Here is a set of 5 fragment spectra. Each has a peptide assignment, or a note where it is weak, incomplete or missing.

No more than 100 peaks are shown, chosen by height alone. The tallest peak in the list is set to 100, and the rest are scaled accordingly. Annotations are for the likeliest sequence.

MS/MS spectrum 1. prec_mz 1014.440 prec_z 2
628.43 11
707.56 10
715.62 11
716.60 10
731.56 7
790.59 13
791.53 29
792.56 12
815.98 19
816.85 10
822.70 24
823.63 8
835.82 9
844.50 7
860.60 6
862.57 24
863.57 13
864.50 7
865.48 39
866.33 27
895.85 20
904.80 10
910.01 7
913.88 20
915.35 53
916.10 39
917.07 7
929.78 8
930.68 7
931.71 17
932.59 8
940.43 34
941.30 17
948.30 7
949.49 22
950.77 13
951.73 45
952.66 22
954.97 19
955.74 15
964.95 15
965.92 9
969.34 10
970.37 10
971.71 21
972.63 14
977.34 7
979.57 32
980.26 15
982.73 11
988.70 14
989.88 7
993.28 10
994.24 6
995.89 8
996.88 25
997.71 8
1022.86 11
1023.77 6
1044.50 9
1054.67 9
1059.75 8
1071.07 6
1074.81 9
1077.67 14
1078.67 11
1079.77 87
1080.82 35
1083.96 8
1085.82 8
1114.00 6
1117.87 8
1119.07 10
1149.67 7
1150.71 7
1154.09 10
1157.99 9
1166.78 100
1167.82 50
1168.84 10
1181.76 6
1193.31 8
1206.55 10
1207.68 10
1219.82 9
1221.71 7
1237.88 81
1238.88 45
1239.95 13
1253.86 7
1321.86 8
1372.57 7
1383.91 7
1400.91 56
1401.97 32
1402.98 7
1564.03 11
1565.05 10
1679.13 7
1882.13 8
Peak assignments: 707.56 y5, 822.70 y6 +D, 951.73 y7 +E, 1022.86 y8 +A, 1079.77 y9 +G, 1166.78 y10 +S, 1237.88 y11 +A, 1400.91 y12 +Y, 1564.03 y13 +Y, 913.88 y15^2+ +FD, 628.43 b5, 791.53 b6 +Y, 862.57 b7 +A, 1077.67 b10 +SGA, 1321.86 b12 +ED, 1882.13 b16, 1149.67 y10-17, 1219.82 y11-18, 1383.91 y12-17, 844.50 b7-18, 988.70 b9-18, 1059.75 b10-18, 792.56 b6 M+1, 823.63 y6 M+1, 863.57 b7 M+1, 952.66 y7 M+1, 989.88 b9-18 M+1, 1023.77 y8 M+1, 1078.67 b10 M+1, 1080.82 y9 M+1, 1167.82 y10 M+1, 1238.88 y11 M+1, 1401.97 y12 M+1, 1565.05 y13 M+1
Interpretation: MAFDYYASGAEDQW(+31.99)TLK - 0.85
Intensity explained: 50%
Bonds covered: 11 of 16

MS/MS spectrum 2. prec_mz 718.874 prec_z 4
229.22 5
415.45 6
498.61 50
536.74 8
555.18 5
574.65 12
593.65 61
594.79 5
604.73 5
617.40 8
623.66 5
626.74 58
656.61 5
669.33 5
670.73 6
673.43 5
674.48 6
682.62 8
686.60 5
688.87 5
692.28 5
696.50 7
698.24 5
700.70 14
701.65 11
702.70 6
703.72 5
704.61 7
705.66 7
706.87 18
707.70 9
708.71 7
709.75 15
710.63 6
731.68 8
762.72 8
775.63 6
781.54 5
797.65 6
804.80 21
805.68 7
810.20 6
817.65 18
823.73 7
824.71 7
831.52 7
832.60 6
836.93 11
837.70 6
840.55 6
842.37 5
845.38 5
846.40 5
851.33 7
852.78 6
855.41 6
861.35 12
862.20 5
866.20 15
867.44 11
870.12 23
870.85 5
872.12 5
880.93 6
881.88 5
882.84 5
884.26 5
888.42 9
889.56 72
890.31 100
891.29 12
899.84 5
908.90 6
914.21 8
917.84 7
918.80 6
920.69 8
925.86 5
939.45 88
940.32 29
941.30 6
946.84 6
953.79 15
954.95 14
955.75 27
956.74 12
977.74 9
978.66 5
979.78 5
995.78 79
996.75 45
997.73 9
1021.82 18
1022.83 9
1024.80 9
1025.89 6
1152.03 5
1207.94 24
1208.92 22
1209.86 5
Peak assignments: 995.78 y9, 498.61 y9^2+, 706.87 y13^2+, 731.68 b12^2+, 804.80 b13^2+ +F, 861.35 b14^2+ +L, 574.65 b14^3+, 890.31 b15^2+ +G, 593.65 b15^3+, 939.45 b16^2+ +V, 626.74 b16^3+, 817.65 b22^3+, 996.75 y9 M+1
Interpretation: HDDYKFN(+0.98)GLAWLFLGVPTSSSLLYK - 0.65 / HDDYKFNGLAWLFLGVPTSSSLLYK as its M+1 isotope - 0.25
Deamidation and a 13C precursor both add about 1 Da.

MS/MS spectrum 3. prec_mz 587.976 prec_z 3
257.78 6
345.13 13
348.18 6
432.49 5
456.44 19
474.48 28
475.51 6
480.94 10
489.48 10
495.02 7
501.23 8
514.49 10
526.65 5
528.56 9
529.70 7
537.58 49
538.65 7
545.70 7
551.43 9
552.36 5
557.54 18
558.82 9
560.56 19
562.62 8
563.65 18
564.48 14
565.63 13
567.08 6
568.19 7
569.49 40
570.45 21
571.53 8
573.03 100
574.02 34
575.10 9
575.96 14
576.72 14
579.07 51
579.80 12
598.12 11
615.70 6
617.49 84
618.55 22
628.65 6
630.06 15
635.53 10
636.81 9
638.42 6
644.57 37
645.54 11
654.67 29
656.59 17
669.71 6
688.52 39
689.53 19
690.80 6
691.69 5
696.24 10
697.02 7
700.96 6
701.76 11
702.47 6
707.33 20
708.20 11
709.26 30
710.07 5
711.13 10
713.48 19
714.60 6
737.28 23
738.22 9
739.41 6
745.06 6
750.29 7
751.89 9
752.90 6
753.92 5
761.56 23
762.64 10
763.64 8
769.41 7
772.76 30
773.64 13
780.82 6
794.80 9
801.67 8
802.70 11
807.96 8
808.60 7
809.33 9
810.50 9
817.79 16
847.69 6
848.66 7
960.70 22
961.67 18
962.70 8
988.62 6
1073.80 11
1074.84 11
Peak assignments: 489.48 y5, 560.56 y6 +A, 617.49 y7 +G, 688.52 y8 +A, 801.67 y9 +L, 709.26 y14^2+, 809.33 y16^2+ +SL, 847.69 b8, 960.70 b9 +L, 480.94 b9^2+, 1073.80 b10 +L, 537.58 b10^2+, 573.03 b11^2+ +A, 701.76 b14^2+ +GAE, 737.28 b15^2+ +A, 772.76 b16^2+ +A, 618.55 y7 M+1, 689.53 y8 M+1
Interpretation: SGSLPFEELLAGAEAAAK as its M+1 isotope - 0.90
Intensity explained: 34%
Bonds covered: 11 of 17

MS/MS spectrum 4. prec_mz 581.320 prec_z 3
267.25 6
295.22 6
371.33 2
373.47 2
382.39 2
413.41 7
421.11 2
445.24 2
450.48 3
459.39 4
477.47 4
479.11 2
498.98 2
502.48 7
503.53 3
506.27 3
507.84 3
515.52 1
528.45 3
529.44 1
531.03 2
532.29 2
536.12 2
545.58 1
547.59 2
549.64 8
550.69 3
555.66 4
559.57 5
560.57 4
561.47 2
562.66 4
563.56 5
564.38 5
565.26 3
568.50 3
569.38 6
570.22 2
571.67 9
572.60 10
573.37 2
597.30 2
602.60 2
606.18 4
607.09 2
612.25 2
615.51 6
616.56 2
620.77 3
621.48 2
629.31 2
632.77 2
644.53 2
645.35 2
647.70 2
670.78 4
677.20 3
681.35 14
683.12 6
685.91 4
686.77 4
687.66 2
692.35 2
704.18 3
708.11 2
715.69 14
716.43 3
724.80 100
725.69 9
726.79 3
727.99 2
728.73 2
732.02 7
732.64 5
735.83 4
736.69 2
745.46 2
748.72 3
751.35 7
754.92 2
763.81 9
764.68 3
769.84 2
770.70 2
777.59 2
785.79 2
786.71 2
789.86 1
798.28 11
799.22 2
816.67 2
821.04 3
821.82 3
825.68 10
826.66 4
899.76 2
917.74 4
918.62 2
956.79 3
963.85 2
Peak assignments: 502.48 y4, 615.51 y5 +L, 728.73 y6 +L, 825.68 y7 +P, 956.79 y8 +M, 681.35 y12^2+, 724.80 y13^2+ +S, 798.28 y14^2+ +F, 295.22 b2 +FF, 382.39 b3 +S, 715.69 y13-18^2+, 503.53 y4 M+1, 616.56 y5 M+1, 826.66 y7 M+1
Interpretation: FFSPAHVMPLLEVVR - 0.99
Intensity explained: 40%
Bonds covered: 8 of 14

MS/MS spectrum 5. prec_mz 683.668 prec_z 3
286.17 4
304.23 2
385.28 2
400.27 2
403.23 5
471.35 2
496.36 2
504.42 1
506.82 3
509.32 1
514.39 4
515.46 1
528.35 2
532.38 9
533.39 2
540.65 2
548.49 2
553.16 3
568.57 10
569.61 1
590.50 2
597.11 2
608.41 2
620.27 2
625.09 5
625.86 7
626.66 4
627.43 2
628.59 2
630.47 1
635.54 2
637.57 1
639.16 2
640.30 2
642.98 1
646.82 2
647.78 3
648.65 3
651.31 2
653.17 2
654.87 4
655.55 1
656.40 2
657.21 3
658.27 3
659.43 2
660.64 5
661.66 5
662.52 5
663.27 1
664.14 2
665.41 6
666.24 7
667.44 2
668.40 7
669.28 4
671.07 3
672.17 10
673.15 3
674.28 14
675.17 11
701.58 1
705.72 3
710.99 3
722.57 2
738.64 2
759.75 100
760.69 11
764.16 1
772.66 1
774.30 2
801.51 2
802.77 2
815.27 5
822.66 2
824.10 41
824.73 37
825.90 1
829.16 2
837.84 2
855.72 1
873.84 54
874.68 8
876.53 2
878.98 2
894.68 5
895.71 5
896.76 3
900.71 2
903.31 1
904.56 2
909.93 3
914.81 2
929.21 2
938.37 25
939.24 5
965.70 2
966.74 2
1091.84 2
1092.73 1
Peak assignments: 568.57 y10^2+, 710.99 y13^2+ +TAL, 759.75 y14^2+ +P, 824.10 y15^2+ +E, 873.84 y16^2+ +V, 304.23 b3 +SSE, 403.23 b4 +V, 532.38 b5 +E, 801.51 b8 +PTA, 938.37 y17^2+ or b18^2+, 533.39 b5 M+1
Interpretation: SSEVEPTALYDRPSVADGR - 0.99
Intensity explained: 45%
Bonds covered: 6 of 18

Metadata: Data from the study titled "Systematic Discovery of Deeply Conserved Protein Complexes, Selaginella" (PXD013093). Sampled organism(s): Selaginella moellendorffii. The protease here was trypsin. Recorded on Orbitrap Fusion Lumos. Fragment masses are of low resolution, good to about 0.5 m/z.